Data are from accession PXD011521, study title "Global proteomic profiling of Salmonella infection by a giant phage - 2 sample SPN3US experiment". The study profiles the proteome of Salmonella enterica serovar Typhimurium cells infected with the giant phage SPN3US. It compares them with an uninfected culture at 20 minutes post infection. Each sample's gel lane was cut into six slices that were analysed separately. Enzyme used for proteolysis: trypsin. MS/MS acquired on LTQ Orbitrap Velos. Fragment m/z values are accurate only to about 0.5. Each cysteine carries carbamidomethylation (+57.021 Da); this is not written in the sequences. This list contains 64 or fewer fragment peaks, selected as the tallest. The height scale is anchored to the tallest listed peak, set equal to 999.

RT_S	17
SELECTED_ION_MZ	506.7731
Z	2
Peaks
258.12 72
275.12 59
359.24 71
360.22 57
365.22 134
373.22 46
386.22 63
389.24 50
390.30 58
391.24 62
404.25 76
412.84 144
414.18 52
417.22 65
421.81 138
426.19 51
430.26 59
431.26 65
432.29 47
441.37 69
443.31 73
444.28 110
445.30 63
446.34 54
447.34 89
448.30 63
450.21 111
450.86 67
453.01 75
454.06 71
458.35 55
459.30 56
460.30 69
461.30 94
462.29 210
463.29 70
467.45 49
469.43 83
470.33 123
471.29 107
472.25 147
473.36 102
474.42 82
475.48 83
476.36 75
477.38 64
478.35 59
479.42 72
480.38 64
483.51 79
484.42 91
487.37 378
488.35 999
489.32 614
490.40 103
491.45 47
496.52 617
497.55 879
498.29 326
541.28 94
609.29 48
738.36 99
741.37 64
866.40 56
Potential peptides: {"LGTSLHEQK": 0.99}
Modified residues: none
Elemental formula: C43H73N13O15
Theoretical neutral mass: 1011.5349 Da
Share of listed intensity explained: 27%
Residues the ladder does not order: none
Fragment annotation: y_2-NH3 at 258.12 | y_2 at 275.12 | b_4 at 359.24 | y_3-H2O at 386.22 | y_3 at 404.25 | y_7-H2O++ at 412.84 | y_7++ at 421.81 | a_5 at 444.28 | y_8++ at 450.21 | b_5 at 472.25 | precursor-H2O++ at 497.55 | y_4 at 541.28 | b_6 at 609.29 | b_7 at 738.36 | y_6 at 741.37 | b_8 at 866.40